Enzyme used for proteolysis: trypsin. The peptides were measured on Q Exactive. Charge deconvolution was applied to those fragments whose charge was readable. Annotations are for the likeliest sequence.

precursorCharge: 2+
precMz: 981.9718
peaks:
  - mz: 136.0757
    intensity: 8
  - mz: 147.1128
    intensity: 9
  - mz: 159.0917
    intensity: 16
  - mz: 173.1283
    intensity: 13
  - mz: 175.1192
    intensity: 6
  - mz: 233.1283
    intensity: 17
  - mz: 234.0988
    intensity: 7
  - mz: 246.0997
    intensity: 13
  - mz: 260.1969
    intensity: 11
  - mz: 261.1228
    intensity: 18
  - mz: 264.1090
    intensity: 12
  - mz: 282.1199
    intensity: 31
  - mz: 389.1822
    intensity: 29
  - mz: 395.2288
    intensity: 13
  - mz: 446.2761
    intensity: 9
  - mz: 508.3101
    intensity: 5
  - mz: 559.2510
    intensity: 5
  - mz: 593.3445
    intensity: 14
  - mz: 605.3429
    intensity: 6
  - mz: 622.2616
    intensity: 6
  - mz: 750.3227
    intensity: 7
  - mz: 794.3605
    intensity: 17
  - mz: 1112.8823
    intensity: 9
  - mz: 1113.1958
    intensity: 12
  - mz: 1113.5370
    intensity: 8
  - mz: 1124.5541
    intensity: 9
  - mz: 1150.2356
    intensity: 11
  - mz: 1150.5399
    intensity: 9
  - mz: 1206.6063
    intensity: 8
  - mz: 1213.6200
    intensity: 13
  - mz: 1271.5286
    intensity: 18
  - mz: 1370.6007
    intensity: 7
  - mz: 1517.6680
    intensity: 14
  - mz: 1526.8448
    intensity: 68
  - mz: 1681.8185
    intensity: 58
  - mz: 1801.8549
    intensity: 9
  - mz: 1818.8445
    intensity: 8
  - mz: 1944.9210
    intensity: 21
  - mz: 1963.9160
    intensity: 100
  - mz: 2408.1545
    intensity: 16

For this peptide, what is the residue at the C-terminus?
Lysine [K].

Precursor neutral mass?
Take the m/z, subtract 1.00728, multiply what remains by 2, and you get 1961.929 Da.

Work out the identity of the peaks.
147.11 [y1]; 260.20 [y2]; 446.28 [y3]; 593.34 [y4]; 1213.62 [y10]; 1681.82 [y14]; 282.12 [b3]; 622.26 [b6]; 750.32 [b7]; 1271.53 [b12]; 1370.60 [b13]; 1517.67 [b14]; 1801.85 [y15-NH3]; 264.11 [b3-H2O]; 159.09 [imm(W)]

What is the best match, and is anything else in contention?
1) GSHPNEQSFSEAVFWLK (99%)

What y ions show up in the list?
y1, y2, y3, y4, y10 and y14.

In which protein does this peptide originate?
Uncharacterized protein (NEMVEDRAFT_v1g245614, A7SJ78), residues 75 to 91.

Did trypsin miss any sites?
No missed sites.